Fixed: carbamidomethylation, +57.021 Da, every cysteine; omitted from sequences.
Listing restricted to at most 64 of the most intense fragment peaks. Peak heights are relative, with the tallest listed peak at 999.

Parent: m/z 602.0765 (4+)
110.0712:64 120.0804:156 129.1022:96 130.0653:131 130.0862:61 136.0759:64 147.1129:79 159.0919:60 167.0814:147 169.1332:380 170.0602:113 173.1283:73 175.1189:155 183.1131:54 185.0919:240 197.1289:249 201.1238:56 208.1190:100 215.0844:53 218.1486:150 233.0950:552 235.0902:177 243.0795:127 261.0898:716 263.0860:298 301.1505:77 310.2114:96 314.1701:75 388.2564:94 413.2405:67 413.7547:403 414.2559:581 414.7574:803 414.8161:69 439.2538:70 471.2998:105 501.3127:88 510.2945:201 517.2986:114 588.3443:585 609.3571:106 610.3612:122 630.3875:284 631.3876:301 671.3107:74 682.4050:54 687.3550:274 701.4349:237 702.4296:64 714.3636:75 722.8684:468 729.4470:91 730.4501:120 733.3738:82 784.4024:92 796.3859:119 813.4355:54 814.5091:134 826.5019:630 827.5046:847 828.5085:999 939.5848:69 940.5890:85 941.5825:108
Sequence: LGSEFHIPHGLANAM[Oxidation]LISNVIR
Confidence in the match: 0.90
Modified residues: oxidation on M15 | Elemental formula: C107H173N31O30S | Calculated monoisotopic mass: 2404.2685 Da | Mass error: +3.5 ppm | Matched intensity: 19% | Bond coverage: 9 of 21 | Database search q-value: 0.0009 | Residues whose order the peaks leave open: L1-H6, P8-N13, N19-I21
Matched peaks: {"588.3443": "y5", "722.8684": "b14(2+)", "687.3550": "b13(2+)", "701.4349": "y6", "120.0804": "imm(F)", "175.1189": "y1", "814.5091": "y7", "796.3859": "b15(2+)", "784.4024": "b7", "501.3127": "y4", "714.3636": "b14-NH3(2+)", "671.3107": "b6", "110.0712": "imm(H)"}

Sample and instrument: The proteins were cleaved with trypsin. The spectra come from Q Exactive, and fragmentation was by HCD.